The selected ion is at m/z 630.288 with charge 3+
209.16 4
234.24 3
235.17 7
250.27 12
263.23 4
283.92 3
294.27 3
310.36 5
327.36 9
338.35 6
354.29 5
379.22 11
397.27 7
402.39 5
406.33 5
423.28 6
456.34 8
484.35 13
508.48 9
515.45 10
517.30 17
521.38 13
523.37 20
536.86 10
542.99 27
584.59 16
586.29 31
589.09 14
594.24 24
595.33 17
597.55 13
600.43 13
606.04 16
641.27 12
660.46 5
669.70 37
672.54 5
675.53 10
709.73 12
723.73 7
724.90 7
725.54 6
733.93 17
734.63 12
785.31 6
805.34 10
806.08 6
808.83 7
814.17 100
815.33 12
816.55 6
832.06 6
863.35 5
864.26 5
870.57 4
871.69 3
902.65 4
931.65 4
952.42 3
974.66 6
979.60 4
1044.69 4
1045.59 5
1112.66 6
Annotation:
521.38 y5
675.53 y7 +PG
338.35 y7 2+
902.65 y10 +GGL
641.27 y13 2+ +PSH[+57.0215]
669.70 y14 2+ +G
733.93 y15 2+ +E
814.17 y16 2+ +C[+57.0215]
263.23 b2 +YV
235.17 a2
Likeliest peptide: YVC[+57.0215]EGPSH[+57.0215]GGLPGASSEK
Estimated confidence: possible, 60%
Could also be: YVC[+57.0215]E[+57.0215]GPSHGGLPGASSEK, unlikely, 5%
Measured neutral mass: 1887.842 Da

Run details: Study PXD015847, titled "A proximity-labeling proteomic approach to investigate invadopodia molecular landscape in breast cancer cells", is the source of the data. Species sampled: Homo sapiens. Digestion: trypsin. The mass spectrometer used for acquisition was LTQ Orbitrap Velos. Fragment masses are of low resolution, good to about 0.5 m/z.